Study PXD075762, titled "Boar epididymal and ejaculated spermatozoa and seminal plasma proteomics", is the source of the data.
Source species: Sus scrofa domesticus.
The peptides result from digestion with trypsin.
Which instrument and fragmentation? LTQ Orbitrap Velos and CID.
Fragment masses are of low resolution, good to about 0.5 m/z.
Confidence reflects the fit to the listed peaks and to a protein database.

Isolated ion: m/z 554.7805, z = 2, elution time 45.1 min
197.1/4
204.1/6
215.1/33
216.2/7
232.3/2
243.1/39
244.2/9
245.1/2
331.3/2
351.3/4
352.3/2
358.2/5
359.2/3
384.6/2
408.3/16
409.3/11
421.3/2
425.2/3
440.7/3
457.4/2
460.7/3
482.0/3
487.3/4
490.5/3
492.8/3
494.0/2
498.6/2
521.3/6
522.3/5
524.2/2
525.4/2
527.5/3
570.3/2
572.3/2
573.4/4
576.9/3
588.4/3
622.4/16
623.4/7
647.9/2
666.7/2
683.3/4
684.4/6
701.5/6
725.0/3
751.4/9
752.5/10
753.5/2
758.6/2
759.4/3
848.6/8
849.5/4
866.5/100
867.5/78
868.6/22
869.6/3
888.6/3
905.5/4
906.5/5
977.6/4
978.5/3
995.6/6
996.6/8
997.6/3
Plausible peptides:
  LEDETLGFGK	secure
PTMs: none | Elemental formula: C49H77N11O18 | Precursor error: +1.5 ppm | Explained intensity: 50% | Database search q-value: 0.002
Peak identities:
204.1: y2+
215.1: a2+
243.1: b2+
351.3: y3+
358.2: b3+
408.3: y4+
487.3: b4+
521.3: y5+
570.3: b5-H2O+
588.4: b5+
622.4: y6+
623.4: y6+ 13C
701.5: b6+
751.4: y7+
866.5: y8+
905.5: b8+
977.6: y9-H2O+